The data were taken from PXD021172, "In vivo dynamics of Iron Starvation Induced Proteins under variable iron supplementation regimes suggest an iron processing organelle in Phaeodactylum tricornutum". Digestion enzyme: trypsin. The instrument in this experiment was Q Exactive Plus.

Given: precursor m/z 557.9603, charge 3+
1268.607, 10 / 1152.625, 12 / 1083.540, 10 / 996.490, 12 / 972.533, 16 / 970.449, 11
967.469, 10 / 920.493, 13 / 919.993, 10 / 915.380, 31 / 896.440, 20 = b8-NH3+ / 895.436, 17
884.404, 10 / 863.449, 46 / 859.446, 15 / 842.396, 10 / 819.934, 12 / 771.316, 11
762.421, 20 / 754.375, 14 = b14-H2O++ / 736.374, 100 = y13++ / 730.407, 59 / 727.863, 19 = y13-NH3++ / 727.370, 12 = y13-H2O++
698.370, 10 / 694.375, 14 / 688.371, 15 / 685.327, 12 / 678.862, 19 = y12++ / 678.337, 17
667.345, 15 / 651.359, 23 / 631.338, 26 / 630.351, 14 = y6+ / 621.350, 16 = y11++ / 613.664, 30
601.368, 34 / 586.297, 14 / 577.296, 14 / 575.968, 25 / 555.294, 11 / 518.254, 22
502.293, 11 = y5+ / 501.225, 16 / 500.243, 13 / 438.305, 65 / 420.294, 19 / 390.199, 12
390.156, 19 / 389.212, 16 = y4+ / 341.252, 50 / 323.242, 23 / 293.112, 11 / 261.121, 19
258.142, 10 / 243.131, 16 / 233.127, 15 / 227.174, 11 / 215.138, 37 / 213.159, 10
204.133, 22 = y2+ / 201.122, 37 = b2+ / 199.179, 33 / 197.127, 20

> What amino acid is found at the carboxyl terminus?
It is lysine (K).

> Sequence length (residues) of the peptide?
15 residues.

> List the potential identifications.
SIDDLNRVEQLGQGK 0.99

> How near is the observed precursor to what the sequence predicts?
Using the theoretical m/z of 557.9602, one obtains an error of +0.2 ppm.

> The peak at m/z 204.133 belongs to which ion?
m/z 204.133 is labelled y2+, which refers to the last 2 residues (GK), charge 1+.